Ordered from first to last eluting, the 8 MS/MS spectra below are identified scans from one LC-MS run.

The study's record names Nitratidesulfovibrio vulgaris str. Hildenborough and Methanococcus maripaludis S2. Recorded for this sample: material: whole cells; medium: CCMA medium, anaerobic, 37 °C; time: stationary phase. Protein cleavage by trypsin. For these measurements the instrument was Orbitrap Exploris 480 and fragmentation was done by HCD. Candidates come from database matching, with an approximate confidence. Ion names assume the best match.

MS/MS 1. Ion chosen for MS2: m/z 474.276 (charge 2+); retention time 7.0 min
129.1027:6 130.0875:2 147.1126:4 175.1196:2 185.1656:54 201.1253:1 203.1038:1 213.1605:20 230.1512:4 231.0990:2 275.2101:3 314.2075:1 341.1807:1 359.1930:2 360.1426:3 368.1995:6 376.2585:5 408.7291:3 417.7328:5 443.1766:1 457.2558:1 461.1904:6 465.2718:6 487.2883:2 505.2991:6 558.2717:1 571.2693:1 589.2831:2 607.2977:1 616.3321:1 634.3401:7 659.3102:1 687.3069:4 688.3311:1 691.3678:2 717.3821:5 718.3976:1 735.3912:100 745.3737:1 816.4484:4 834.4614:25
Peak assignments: 147.1126 -> y1 +K, 275.2101 -> y2 +K, 376.2585 -> y3 +T, 505.2991 -> y4 +E, 634.3401 -> y5 +E, 735.3912 -> y6 +T, 368.1995 -> y6++, 834.4614 -> y7 +V, 417.7328 -> y7++, 213.1605 -> b2 +IV, 314.2075 -> b3 +T, 129.1027 -> y1-H2O, 130.0875 -> y1-NH3, 487.2883 -> y4-H2O, 616.3321 -> y5-H2O, 717.3821 -> y6-H2O, 359.1930 -> y6-H2O++, 816.4484 -> y7-H2O, 408.7291 -> y7-H2O++, 185.1656 -> a2, 465.2718 -> precursor-H2O++, 201.1253 -> internal VT, 203.1038 -> internal TE-CO, 230.1512 -> internal TK, 231.0990 -> internal TE, 360.1426 -> internal TEE, 461.1904 -> internal TEET
Proposed peptides:
1. IVTEETKK, probability 99%

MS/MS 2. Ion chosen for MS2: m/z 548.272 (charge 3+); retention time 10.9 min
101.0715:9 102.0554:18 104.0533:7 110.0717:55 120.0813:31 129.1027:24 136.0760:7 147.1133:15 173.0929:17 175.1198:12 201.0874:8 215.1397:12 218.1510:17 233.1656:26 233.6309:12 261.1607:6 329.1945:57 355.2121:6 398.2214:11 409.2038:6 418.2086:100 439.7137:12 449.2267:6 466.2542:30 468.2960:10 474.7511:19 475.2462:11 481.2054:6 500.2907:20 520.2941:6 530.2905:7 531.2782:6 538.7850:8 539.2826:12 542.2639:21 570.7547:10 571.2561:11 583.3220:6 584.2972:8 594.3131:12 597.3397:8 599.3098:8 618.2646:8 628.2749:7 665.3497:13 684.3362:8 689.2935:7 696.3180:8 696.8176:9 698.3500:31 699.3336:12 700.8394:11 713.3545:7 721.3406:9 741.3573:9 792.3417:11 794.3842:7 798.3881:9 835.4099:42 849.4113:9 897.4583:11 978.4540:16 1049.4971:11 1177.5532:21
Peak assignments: 175.1198 -> y1 +R, 329.1945 -> y3 +PG, 466.2542 -> y4 +H, 233.6309 -> y4++, 594.3131 -> y5 +Q, 665.3497 -> y6 +A, 700.8394 -> y12++, 849.4113 -> b7, 978.4540 -> b8 +E, 1049.4971 -> b9 +A, 1177.5532 -> b10 +Q, 449.2267 -> y4-NH3, 684.3362 -> b6-H2O, 102.0554 -> a1, 215.1397 -> a2, 542.2639 -> precursor-H2O+++, 101.0715 -> immonium Q, 110.0717 -> immonium H, 120.0813 -> immonium F
Proposed peptides:
1. EIERSSFEAQHPGR, probability 99%
Likely interfering peptide: FLHDDLHAK (2+, m/z 548.29): 147.1133 -> y1, 218.1510 -> y2, 261.1607 -> b2, 355.2121 -> y3, 398.2214 -> b3, 468.2960 -> y4, 583.3220 -> y5, 628.2749 -> b5, 698.3500 -> y6, 741.3573 -> b6, 835.4099 -> y7

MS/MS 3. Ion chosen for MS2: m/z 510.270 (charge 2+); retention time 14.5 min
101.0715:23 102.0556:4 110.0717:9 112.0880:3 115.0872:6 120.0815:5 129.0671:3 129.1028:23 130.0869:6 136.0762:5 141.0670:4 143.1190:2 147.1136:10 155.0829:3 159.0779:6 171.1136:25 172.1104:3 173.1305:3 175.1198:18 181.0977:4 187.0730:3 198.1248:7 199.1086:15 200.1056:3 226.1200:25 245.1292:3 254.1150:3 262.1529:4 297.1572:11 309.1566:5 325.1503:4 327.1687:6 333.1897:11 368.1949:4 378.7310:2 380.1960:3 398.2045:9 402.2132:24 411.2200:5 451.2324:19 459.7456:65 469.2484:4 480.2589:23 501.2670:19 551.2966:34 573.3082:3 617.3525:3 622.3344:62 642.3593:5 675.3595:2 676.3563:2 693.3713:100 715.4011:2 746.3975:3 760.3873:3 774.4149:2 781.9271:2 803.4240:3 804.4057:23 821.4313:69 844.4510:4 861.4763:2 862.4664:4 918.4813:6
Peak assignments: 175.1198 -> y1 +R, 262.1529 -> y2 +S, 333.1897 -> y3 +A, 480.2589 -> y4 +F, 551.2966 -> y5 +A, 622.3344 -> y6 +A, 693.3713 -> y7 +A, 821.4313 -> y8 +Q, 411.2200 -> y8++, 918.4813 -> y9 +P, 459.7456 -> y9++, 199.1086 -> b2 +TP, 327.1687 -> b3 +Q, 398.2045 -> b4 +A, 675.3595 -> y7-H2O, 803.4240 -> y8-H2O, 804.4057 -> y8-NH3, 402.2132 -> y8-H2O++, 181.0977 -> b2-H2O, 309.1566 -> b3-H2O, 380.1960 -> b4-H2O, 451.2324 -> b5-H2O, 171.1136 -> a2, 501.2670 -> precursor-H2O++, 141.0670 -> internal AS-H2O, 159.0779 -> internal AS, 172.1104 -> internal QA-CO, 198.1248 -> internal PQ-CO, 200.1056 -> internal QA, 226.1200 -> internal PQ, 297.1572 -> internal PQA, 368.1949 -> internal PQAA, 101.0715 -> immonium Q, 112.0880 -> immonium R-NH3, 120.0815 -> immonium F
Proposed peptides:
1. TPQAAAFASR, probability 99%

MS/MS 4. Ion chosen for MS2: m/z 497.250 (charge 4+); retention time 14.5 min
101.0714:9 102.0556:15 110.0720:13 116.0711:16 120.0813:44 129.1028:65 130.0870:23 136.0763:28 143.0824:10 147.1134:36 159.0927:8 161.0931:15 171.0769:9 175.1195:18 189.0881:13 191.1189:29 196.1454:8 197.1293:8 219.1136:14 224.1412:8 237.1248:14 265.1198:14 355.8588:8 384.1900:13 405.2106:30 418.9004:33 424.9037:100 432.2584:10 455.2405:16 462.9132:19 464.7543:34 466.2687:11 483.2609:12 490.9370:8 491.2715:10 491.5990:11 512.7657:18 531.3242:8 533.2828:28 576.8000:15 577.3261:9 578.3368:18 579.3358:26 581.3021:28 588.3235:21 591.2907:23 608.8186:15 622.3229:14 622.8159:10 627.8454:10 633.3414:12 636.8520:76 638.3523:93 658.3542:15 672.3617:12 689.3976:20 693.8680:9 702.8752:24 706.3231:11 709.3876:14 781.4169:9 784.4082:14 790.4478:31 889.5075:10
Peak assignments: 175.1195 -> y1 +R, 464.7543 -> y8++, 533.2828 -> y9++ +H, 355.8588 -> y9+++, 638.3523 -> y11++ +PI, 702.8752 -> y12++ +E, 784.4082 -> y13++ +Y, 189.0881 -> b2 +ST, 693.8680 -> y12-H2O++, 171.0769 -> b2-H2O, 161.0931 -> a2, 102.0556 -> immonium E, 110.0720 -> immonium H, 136.0763 -> immonium Y
Proposed peptides:
1. STETYEPIHPETVGNRR, probability 90%
Likely interfering peptide: FAPGTQVTGTVEKR (3+, m/z 497.61): 219.1136 -> b2, 432.2584 -> y3, 531.3242 -> y4, 689.3976 -> y6, 790.4478 -> y7

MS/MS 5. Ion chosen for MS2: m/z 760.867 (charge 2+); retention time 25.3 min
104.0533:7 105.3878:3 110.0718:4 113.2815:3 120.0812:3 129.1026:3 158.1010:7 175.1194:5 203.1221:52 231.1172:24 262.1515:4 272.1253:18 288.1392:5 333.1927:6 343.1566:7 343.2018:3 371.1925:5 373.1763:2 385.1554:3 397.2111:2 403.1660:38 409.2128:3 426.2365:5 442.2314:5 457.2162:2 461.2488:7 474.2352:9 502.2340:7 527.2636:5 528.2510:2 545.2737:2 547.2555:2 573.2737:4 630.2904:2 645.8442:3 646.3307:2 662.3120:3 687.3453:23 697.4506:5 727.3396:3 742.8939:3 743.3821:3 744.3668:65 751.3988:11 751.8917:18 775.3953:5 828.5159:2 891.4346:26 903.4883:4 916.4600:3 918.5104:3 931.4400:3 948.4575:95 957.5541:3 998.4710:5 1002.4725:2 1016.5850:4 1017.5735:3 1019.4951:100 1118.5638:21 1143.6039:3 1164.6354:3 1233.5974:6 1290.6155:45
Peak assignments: 175.1194 -> y1 +R, 262.1515 -> y2 +S, 333.1927 -> y3 +A, 461.2488 -> y4 +Q, 687.3453 -> y6 +PE, 744.3668 -> y7 +G, 891.4346 -> y8 +F, 948.4575 -> y9 +G, 1019.4951 -> y10 +A, 1118.5638 -> y11 +V, 1233.5974 -> y12 +D, 1290.6155 -> y13 +G, 231.1172 -> b2 +MV, 288.1392 -> b3 +G, 403.1660 -> b4 +D, 502.2340 -> b5 +V, 573.2737 -> b6 +A, 630.2904 -> b7 +G, 931.4400 -> b10 +FGP, 727.3396 -> y7-NH3, 1002.4725 -> y10-NH3, 385.1554 -> b4-H2O, 203.1221 -> a2, 545.2737 -> a6, 272.1253 -> internal VGD, 371.1925 -> internal VGDV, 104.0533 -> immonium M, 120.0812 -> immonium F
Proposed peptides:
1. MVGDVAGFGPEQASR, probability 99%
Likely interfering peptide: TAEAMLKIEEATGR (2+, m/z 760.40): 373.1763 -> b4, 662.3120 -> y6, 775.3953 -> y7, 903.4883 -> y8, 1016.5850 -> y9

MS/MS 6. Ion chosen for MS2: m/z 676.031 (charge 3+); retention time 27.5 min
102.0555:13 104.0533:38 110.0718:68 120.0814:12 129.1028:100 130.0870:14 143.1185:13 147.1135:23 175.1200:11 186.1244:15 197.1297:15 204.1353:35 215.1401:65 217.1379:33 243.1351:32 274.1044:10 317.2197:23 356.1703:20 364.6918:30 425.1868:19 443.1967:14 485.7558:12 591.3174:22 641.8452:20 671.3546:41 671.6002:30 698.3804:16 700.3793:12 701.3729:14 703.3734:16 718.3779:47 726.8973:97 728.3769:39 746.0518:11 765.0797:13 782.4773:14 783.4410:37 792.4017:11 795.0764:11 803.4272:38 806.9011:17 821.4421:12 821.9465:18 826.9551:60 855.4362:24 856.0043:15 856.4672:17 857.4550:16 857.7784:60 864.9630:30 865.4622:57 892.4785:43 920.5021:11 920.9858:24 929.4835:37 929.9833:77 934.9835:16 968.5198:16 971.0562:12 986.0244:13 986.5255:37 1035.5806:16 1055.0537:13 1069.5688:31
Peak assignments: 147.1135 -> y1 +K, 718.3779 -> y6, 855.4362 -> y7 +H, 968.5198 -> y8 +L, 1069.5688 -> y9 +T, 641.8452 -> y11++ +NV, 698.3804 -> y12++ +L, 726.8973 -> y13++ +G, 783.4410 -> y14++ +L, 826.9551 -> y15++ +S, 892.4785 -> y16++ +M, 243.1351 -> b2 +EL, 129.1028 -> y1-H2O, 130.0870 -> y1-NH3, 443.1967 -> b4-H2O, 102.0555 -> a1, 215.1401 -> a2, 104.0533 -> immonium M, 110.0718 -> immonium H
Proposed peptides:
1. ELMSLGLNVTLHQEEGKK, probability 99%

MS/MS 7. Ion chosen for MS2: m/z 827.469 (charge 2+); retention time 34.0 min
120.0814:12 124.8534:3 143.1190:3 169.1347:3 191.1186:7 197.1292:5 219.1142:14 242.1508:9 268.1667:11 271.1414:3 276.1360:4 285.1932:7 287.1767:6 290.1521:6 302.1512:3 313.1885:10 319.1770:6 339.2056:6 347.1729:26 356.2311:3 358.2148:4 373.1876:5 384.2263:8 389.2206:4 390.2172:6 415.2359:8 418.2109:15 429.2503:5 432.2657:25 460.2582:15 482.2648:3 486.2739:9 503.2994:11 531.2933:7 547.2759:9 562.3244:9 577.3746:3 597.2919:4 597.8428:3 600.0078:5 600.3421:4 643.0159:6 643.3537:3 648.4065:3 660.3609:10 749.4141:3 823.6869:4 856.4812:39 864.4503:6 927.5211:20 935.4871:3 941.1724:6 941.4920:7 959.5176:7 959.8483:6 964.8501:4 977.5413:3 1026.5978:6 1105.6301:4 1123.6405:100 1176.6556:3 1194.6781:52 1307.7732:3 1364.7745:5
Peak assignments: 547.2759 -> y5, 660.3609 -> y6 +I, 856.4812 -> y8 +PV, 927.5211 -> y9 +A, 1026.5978 -> y10 +V, 1123.6405 -> y11 +P, 562.3244 -> y11++, 1194.6781 -> y12 +A, 597.8428 -> y12++, 1307.7732 -> y13 +I, 1364.7745 -> y14 +G, 219.1142 -> b2 +FA, 290.1521 -> b3 +A, 347.1729 -> b4 +G, 460.2582 -> b5 +I, 531.2933 -> b6 +A, 1105.6301 -> y11-H2O, 191.1186 -> a2, 319.1770 -> a4, 432.2657 -> a5, 503.2994 -> a6, 169.1347 -> internal PV-CO, 197.1292 -> internal PV, 242.1508 -> internal AGI, 268.1667 -> internal APV, 313.1885 -> internal AAGI, 339.2056 -> internal GIAP, 482.2648 -> internal PVIGD, 577.3746 -> internal PVAPVI, 597.2919 -> internal PVIGDD, 120.0814 -> immonium F
Proposed peptides:
1. FAAGIAPVAPVIGDDLK, probability 99%

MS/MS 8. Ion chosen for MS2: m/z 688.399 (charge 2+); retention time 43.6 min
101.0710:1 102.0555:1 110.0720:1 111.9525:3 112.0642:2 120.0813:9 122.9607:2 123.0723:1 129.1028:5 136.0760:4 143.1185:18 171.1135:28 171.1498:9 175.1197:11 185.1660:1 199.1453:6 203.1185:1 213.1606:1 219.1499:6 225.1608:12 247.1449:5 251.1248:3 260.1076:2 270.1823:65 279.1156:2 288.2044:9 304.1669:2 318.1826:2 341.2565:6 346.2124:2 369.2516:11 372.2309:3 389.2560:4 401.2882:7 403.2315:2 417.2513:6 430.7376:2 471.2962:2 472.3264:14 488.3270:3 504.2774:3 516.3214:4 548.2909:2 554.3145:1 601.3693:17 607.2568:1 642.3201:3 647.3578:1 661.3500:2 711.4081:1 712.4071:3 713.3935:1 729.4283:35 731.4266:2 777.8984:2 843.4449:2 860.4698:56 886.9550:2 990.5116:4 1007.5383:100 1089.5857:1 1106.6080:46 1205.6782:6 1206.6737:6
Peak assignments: 175.1197 -> y1 +R, 288.2044 -> y2 +L, 401.2882 -> y3 +I, 472.3264 -> y4 +A, 601.3693 -> y5 +E, 729.4283 -> y6 +Q, 860.4698 -> y7 +M, 430.7376 -> y7++, 1007.5383 -> y8 +F, 504.2774 -> y8++, 1106.6080 -> y9 +V, 1205.6782 -> y10 +V, 171.1135 -> b2 +GL, 270.1823 -> b3 +V, 369.2516 -> b4 +V, 516.3214 -> b5 +F, 647.3578 -> b6 +M, 712.4071 -> y6-NH3, 843.4449 -> y7-NH3, 990.5116 -> y8-NH3, 1089.5857 -> y9-NH3, 143.1185 -> a2, 341.2565 -> a4, 488.3270 -> a5, 171.1498 -> internal VV-CO, 185.1660 -> internal LV-CO, 199.1453 -> internal VV, 213.1606 -> internal LV, 219.1499 -> internal VF-CO, 247.1449 -> internal VF, 251.1248 -> internal FM-CO, 260.1076 -> internal MQ, 279.1156 -> internal FM, 346.2124 -> internal VVF, 101.0710 -> immonium Q, 102.0555 -> immonium E, 120.0813 -> immonium F, 1206.6737 -> y10 isotope
Proposed peptides:
1. GLVVFMQEAILR, probability 99%